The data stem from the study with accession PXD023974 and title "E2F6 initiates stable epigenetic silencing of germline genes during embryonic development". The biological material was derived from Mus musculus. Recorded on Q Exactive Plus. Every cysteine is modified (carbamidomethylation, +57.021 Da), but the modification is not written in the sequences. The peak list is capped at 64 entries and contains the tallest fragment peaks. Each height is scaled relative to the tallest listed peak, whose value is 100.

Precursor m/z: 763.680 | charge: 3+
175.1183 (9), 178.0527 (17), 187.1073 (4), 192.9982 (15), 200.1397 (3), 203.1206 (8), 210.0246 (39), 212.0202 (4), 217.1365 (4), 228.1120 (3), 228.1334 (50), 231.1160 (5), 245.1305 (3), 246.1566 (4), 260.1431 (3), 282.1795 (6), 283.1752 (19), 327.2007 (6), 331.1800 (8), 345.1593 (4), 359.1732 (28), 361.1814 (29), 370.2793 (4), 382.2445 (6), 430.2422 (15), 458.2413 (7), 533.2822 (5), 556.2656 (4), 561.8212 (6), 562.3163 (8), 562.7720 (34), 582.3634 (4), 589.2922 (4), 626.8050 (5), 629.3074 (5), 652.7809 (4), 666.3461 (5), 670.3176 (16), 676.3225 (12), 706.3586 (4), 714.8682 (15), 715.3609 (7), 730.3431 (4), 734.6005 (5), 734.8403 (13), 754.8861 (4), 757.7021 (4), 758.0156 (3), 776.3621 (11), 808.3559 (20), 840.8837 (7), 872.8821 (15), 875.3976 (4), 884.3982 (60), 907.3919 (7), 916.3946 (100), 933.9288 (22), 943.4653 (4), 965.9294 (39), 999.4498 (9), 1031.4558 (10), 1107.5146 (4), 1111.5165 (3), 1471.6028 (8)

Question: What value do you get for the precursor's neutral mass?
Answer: 2288.018 Da, i.e. (m/z − 1.00728) × 3.

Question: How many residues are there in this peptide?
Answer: The peptide is 22 residues long.

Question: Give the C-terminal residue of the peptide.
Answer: Arginine (R).

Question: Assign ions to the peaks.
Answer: 175.1183 [y1 +R], 361.1814 [y3 +GE], 562.7720 [y11(2+)], 626.8050 [y12(2+) +Q], 670.3176 [y13(2+) +S], 734.8403 [y14(2+) +E], 808.3559 [y15(2+) +M[+15.9949]], 872.8821 [y16(2+) +E], 916.3946 [y17(2+) +S], 965.9294 [y18(2+) +V], 1031.4558 [y19(2+) +M], 228.1334 [b3 +GGL], 359.1732 [b4 +M], 458.2413 [b5 +V], 1107.5146 [y11-NH3], 776.3621 [y15-CH4SO(2+)], 840.8837 [y16-CH4SO(2+)], 884.3982 [y17-CH4SO(2+)], 933.9288 [y18-CH4SO(2+)], 999.4498 [y19-CH4SO(2+)], 200.1397 [a3], 331.1800 [a4], 430.2422 [a5], 187.1073 [int(VS)], 203.1206 [int(MV-CO)], 217.1365 [int(LM-CO)], 231.1160 [int(MV)], 245.1305 [int(LM)]

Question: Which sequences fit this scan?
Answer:
1. GGLMVSEM[+15.9949]ESQPPSRGPGDGER	99%

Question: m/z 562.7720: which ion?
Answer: The signal at m/z 562.7720 corresponds to y11(2+), namely the last 11 residues (PPSRGPGDGER), charge 2+.